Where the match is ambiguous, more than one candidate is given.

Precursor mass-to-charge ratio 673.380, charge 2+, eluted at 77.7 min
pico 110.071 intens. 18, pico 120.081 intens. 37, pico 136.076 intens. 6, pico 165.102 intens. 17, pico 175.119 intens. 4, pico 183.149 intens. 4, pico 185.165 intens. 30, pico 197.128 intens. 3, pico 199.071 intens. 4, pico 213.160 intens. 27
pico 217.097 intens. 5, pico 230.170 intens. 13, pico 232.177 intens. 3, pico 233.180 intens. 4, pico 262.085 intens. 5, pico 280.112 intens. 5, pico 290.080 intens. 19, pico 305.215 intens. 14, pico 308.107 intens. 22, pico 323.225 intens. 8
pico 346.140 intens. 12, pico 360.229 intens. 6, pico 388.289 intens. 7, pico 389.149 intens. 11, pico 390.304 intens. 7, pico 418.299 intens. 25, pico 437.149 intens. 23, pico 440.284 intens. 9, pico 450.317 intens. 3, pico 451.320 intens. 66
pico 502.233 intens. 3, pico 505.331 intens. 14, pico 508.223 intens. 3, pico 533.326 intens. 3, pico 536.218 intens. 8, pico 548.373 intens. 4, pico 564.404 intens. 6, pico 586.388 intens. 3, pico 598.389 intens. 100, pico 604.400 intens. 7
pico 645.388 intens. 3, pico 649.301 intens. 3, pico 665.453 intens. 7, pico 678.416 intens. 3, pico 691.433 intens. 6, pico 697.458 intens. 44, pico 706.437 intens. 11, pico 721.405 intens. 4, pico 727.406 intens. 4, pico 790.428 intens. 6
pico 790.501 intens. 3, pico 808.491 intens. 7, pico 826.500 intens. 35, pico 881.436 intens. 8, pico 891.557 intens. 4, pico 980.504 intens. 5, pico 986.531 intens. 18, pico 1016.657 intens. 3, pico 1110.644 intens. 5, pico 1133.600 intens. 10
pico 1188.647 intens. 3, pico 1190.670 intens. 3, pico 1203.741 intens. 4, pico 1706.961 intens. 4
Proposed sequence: LVFC[Carbamidomethyl]EVFK[TMTpro]
Probability: 99%
Alternative assignments: -
Modified residues: carbamidomethylation on C4 and a TMTpro tag on K8
Theoretical neutral mass: 1344.7436 Da
Bonds covered: 6 of 7
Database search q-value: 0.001
Neutral mass: 1344.745 Da
Stretches of unproven order: L1-V2
What each peak is:
598.39 → y2
451.32 → y1
697.46 → y3
120.08 → immonium F
826.50 → y4
185.17 → a2
213.16 → b2
437.15 → internal FC[Carbamidomethyl]E
308.11 → internal FC[Carbamidomethyl]
290.08 → internal C[Carbamidomethyl]E
986.53 → y5
305.22 → tag ion
389.15 → internal C[Carbamidomethyl]EV
1133.60 → y6
536.22 → internal VFC[Carbamidomethyl]E
808.49 → y4-H2O
360.23 → b3
280.11 → internal FC[Carbamidomethyl]-CO
262.09 → internal C[Carbamidomethyl]E-CO
649.30 → b5

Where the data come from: Material from Rattus norvegicus was analysed. The sample: material: hippocampus; time: young adult (8 weeks old at start); tmt mix: ethanol gavage and water gavage rats; fraction: 10. Cleaved with trypsin. Analysis was carried out on Q Exactive HF.